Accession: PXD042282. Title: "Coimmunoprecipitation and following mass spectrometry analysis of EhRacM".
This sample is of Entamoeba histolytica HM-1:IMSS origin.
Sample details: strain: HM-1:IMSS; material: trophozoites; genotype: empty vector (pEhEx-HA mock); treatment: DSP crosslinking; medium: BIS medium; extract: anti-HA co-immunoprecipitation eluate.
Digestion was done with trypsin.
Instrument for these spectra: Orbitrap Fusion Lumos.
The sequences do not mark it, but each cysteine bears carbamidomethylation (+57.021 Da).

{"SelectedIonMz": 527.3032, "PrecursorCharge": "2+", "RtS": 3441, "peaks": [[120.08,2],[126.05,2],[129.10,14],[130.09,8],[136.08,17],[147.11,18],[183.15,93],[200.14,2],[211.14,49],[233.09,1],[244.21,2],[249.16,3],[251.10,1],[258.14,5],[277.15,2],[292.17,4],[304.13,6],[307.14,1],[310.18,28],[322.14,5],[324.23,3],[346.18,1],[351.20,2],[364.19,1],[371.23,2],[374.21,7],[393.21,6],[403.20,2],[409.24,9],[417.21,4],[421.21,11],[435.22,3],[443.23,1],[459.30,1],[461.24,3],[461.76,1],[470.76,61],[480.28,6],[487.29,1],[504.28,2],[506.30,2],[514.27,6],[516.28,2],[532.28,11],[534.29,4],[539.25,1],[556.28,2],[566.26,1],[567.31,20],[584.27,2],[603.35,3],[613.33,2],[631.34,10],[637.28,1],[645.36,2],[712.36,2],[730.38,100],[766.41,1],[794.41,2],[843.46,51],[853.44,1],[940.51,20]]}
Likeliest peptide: LPIYSAVYK
Assignment confidence: near certain, 99%
Molecular formula: C52H80N10O13
Monoisotopic mass: 1052.5906 Da
Precursor error: +1.2 ppm
Cleavages seen: 8 of 8
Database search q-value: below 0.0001
Measured neutral mass: 1052.592 Da
Order not shown by the fragments: none
Peak identities:
mz,ion
147.11,y1
310.18,y2
409.24,y3
480.28,y4
567.31,y5
730.38,y6
843.46,y7
940.51,y8
470.76,y8++
211.14,b2
324.23,b3
487.29,b4
645.36,b6
129.10,y1-H2O
130.09,y1-NH3
292.17,y2-H2O
712.36,y6-H2O
461.76,y8-H2O++
183.15,a2
459.30,a4
233.09,internal YS-H2O
249.16,internal IY-CO
251.10,internal YS
258.14,internal SAV
277.15,internal IY
304.13,internal YSA-H2O
322.14,internal YSA
346.18,internal IYS-H2O
364.19,internal IYS
374.21,internal PIY
421.21,internal YSAV
435.22,internal IYSA
461.24,internal PIYS
532.28,internal PIYSA
631.34,internal PIYSAV
136.08,immonium Y